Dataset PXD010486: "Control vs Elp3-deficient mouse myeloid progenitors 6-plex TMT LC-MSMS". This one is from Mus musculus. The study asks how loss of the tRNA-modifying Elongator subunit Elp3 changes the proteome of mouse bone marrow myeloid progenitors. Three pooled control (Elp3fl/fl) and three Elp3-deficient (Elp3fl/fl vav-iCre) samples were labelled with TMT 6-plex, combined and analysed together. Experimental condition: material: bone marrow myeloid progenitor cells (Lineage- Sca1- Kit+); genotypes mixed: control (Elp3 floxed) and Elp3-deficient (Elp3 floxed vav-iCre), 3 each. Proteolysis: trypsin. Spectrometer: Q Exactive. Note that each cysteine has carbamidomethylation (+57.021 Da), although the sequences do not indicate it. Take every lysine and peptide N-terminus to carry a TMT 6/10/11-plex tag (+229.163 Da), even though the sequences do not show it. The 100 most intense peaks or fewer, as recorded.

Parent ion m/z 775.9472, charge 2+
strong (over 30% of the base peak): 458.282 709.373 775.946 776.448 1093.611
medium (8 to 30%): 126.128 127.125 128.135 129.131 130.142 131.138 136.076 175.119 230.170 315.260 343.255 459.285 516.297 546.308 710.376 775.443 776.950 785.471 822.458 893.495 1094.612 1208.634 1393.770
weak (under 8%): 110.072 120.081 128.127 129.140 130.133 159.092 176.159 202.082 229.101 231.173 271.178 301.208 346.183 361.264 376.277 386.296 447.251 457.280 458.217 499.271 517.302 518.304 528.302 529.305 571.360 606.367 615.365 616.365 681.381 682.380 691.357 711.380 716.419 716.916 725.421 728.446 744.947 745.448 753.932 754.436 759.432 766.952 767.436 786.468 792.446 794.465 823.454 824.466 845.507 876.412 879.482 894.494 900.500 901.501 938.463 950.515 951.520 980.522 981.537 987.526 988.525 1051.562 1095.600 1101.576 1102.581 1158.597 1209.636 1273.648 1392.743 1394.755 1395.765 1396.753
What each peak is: 126.128 = tag reporter; 127.125 = tag reporter; 128.127 = tag reporter; 128.135 = tag reporter; 129.131 = tag reporter; 129.140 = tag reporter; 130.133 = tag reporter; 130.142 = tag reporter; 131.138 = tag reporter; 159.092 = imm. W; 230.170 = whole tag; 231.173 = whole tag M+1; 315.260 = a_1+; 343.255 = b_1+; 458.282 = b_2+; 459.285 = b_2+ M+1; 571.360 = b_3+; 606.367 = y_3+; 716.419 = b_8++; 716.916 = b_8++ M+1; 766.952 = p-H2O++; 767.436 = p-NH3++; 775.946 = p++; 776.448 = p++ M+1; 776.950 = p++ M+2; 792.446 = y_4+; 879.482 = y_5+; 980.522 = y_6+; 1093.611 = y_7+; 1094.612 = y_7+ M+1; 1208.634 = y_8+; 1209.636 = y_8+ M+1
Candidate: LN(deam)LTSWKET
Confidence: 99%
Formula: C65[13C]8H117N13[15N]2O21
Matched intensity: 63%
Bonds covered: 7 of 8
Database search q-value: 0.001
Protein match: Myeloperoxidase (Mpo, P11247)
Measured neutral mass: 1549.880 Da
Order taken from the database: K7-E8